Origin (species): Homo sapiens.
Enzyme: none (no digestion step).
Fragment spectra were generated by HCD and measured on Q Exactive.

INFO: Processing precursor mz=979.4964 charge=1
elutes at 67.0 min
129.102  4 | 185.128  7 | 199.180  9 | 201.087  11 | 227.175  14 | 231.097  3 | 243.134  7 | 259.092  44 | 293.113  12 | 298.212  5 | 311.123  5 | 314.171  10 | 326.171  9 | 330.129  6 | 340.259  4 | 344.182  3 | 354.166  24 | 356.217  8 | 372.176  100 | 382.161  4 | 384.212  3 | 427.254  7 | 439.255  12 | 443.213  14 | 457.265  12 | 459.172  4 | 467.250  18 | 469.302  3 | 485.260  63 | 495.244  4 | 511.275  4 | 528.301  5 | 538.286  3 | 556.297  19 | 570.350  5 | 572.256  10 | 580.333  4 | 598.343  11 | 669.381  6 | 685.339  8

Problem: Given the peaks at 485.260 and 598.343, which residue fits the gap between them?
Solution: The peaks are 113.083 apart, matching leucine or isoleucine (L/I) with residue mass 113.084.

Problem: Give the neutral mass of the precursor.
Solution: In daltons, 978.489, from (m/z − 1.00728) × 1.

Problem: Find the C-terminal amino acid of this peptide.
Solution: Tyrosine, Y.

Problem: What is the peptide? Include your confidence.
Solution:
1. EEIIIAEY - confident

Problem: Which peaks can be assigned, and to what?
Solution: 185.128 -> int IA | 199.180 -> int II-CO | 201.087 -> int AE | 227.175 -> int II | 231.097 -> a2 | 243.134 -> int EI | 259.092 -> b2 | 293.113 -> y2-H2O | 298.212 -> int IIA | 311.123 -> y2 | 314.171 -> int IAE | 340.259 -> int III | 344.182 -> a3 | 356.217 -> int EII | 372.176 -> b3 | 382.161 -> y3 | 427.254 -> int IIAE | 457.265 -> a4 | 467.250 -> b4-H2O | 469.302 -> int EIII | 485.260 -> b4 | 495.244 -> y4 | 570.350 -> a5 | 580.333 -> b5-H2O | 598.343 -> b5 | 669.381 -> b6

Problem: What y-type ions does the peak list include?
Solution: y2, y3 and y4.

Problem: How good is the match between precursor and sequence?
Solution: Expected m/z 979.4983; deviation -1.9 ppm.

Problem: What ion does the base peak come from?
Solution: At m/z 372.176: b3, corresponding to the first 3 residues (EEI), charge 1+.

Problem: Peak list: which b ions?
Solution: b2, b3, b4, b5 and b6.